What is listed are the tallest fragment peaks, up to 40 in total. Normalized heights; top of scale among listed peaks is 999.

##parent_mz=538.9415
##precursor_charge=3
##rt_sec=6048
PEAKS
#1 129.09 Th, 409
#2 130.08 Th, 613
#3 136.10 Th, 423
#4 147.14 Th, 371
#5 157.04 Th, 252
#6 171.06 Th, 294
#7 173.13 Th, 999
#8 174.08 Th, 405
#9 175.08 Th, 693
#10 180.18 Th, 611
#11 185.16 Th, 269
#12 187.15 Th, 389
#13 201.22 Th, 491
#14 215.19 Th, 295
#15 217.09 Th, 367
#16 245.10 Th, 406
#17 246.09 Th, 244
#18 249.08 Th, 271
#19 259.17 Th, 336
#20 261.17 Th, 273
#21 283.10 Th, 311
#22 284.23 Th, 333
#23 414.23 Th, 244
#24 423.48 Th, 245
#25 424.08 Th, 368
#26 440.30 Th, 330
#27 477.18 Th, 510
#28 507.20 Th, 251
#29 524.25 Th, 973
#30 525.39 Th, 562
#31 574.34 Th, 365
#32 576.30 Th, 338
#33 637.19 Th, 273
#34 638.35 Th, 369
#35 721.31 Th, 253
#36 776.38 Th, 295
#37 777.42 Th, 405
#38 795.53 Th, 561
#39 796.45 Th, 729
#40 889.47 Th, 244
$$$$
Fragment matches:
175.08 y1 +R
524.25 y4 +TFT
637.19 y5 +L
795.53 y7 +GT
261.17 b2 +IM(+15.99)
477.18 b4 +TD
574.34 b5 +P
721.31 b6 +F
157.04 y1-H2O
507.20 y4-NH3
Ranked matches:
1) IM(+15.99)TDPFVGTLTFTR (confidence 99%)
Modifications: oxidation on M2 | Molecular formula: C73H115N17O22S | Calculated mass: 1613.8123 Da | Precursor mass error: -6.0 ppm | Matched intensity: 27% | Backbone bonds with an ion: 8 of 13 | Species: Prymnesium parvum | Order not fixed by the main ion series: I1-M2, T3-D4, G8-T9, T11-T13

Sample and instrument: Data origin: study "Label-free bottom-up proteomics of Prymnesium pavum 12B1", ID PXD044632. The biological material was derived from Prymnesium parvum. Digestion of the proteins employed trypsin. The instrument in this experiment was Orbitrap Fusion; ions were fragmented by HCD. Fragment m/z values are accurate only to about 0.5.